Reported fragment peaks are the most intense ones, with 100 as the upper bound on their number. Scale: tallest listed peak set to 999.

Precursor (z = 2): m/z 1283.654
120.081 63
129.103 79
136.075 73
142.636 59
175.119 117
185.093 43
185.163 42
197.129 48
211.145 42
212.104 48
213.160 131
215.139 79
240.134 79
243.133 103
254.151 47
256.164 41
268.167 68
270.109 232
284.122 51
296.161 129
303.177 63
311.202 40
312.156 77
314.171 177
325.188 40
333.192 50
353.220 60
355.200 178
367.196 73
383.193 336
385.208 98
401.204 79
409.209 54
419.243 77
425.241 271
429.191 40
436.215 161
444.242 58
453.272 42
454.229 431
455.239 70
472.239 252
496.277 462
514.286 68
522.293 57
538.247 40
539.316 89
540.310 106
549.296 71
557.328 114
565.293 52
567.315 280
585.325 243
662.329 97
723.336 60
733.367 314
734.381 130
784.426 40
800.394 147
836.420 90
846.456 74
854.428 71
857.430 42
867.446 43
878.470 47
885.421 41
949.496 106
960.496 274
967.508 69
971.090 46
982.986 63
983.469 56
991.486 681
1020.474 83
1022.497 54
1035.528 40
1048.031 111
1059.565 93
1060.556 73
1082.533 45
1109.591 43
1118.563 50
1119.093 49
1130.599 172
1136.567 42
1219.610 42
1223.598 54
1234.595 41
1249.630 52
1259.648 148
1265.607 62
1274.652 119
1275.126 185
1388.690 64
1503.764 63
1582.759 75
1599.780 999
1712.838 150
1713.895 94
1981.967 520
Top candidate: ELAASLPGDIPNEEAVNIANELMR (90%)
Calculated monoisotopic mass: 2565.2745 Da; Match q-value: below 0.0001; From protein: Lipoprotein (Amuc_1217, B2URF7); Residues: 71-94; Taxon: Akkermansia muciniphila; Order not fixed by the main ion series: E1-L2, P7-D9, P11-N12, N20-E21, L22-M23
Identified fragments: 175.119 = y(1) +R, 419.243 = y(3) +LM, 662.329 = y(5) +NE, 733.367 = y(6) +A, 846.456 = y(7) +I, 960.496 = y(8) +N, 1059.565 = y(9) +V, 1130.599 = y(10) +A, 1259.648 = y(11) +E, 1388.690 = y(12) +E, 1599.780 = y(14) +PN, 800.394 = y(14)^2, 1981.967 = y(18), 991.486 = y(18)^2, 1048.031 = y(19)^2 +L, 243.133 = b(2) +EL, 314.171 = b(3) +A, 385.208 = b(4) +A, 472.239 = b(5) +S, 585.325 = b(6) +L, 854.428 = b(9) +PGD, 967.508 = b(10) +I, 1582.759 = y(14)-NH3, 982.986 = y(18)-NH3^2, 1082.533 = y(20)-H2O^2, 1118.563 = y(21)-NH3^2, 296.161 = b(3)-H2O, 367.196 = b(4)-H2O, 454.229 = b(5)-H2O, 567.315 = b(6)-H2O, 836.420 = b(9)-H2O, 949.496 = b(10)-H2O, 215.139 = a(2), 444.242 = a(5), 557.328 = a(6), 1274.652 = parent-H2O^2, 1275.126 = parent-NH3^2, 211.145 = int LP, 212.104 = int PN, 256.164 = int LAA, 268.167 = int LPG, 270.109 = int PGD, 325.188 = int IPN, 355.200 = int SLPG, 383.193 = int LPGD

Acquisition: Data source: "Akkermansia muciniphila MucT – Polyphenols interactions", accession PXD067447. The sample was prepared from Akkermansia muciniphila ATCC BAA-835. Recorded for this sample: strain: MucT (ATCC BAA-835); material: cells; medium: basal medium; treatment: vehicle control; time: 12 h. The proteins had been digested by trypsin. For these measurements the instrument was Orbitrap Exploris 480 and fragmentation was done by HCD.